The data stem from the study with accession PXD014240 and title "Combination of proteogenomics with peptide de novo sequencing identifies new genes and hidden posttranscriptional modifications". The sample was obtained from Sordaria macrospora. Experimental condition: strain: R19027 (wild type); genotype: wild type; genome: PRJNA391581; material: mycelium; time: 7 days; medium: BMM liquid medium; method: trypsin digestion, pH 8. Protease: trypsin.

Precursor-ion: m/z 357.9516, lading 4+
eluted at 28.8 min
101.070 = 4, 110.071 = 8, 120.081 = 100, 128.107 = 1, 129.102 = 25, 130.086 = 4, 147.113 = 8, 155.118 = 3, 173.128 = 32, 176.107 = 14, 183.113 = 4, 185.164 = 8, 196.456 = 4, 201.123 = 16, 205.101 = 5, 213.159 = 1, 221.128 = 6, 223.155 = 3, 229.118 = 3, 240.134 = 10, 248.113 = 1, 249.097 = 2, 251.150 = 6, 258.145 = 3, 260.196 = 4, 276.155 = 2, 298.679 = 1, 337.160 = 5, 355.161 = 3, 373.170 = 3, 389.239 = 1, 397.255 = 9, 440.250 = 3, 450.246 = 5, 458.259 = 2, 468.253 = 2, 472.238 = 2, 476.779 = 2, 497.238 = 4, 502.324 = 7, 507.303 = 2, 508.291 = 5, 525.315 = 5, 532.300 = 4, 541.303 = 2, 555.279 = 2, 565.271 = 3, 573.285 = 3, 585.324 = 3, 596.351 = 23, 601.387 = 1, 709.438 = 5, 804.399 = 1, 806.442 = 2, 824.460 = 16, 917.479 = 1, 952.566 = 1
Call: FTVEKDIAQHIK
Posterior probability: 99%
Monoisotopic mass: 1427.7773 Da
Precursor error: +0.0 ppm
Bond coverage: 9 of 11
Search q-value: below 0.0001
Protein: Dynein light chain (SMACR_05752, A0A8S8ZJP2)
Position in protein: 45-56
Neutral mass: 1427.777 Da
Residues the ladder does not order: F1-V3
Labelled peaks: y1 147.113 | y2 260.196 | y3 397.255 | y4 525.315 | y5 596.351 | y5²⁺ 298.679 | y6 709.438 | y7 824.460 | y8 952.566 | y8²⁺ 476.779 | y9²⁺ 541.303 | y1-H2O 129.102 | y1-NH3 130.086 | y4-H2O 507.303 | y4-NH3 508.291 | y7-H2O 806.442 | y9-H2O²⁺ 532.300 | a2 221.128 | internal TV-CO 173.128 | internal TV-H2O 183.113 | internal TV 201.123 | internal HI-CO 223.155 | internal VE 229.118 | internal EK-H2O 240.134 | internal HI 251.150 | internal EK 258.145 | internal AQH 337.160 | internal EKD-H2O 355.161 | internal EKD 373.170 | internal IAQH 450.246 | internal TVEK 458.259 | internal VEKD 472.238 | immonium Q 101.070 | immonium H 110.071 | immonium F 120.081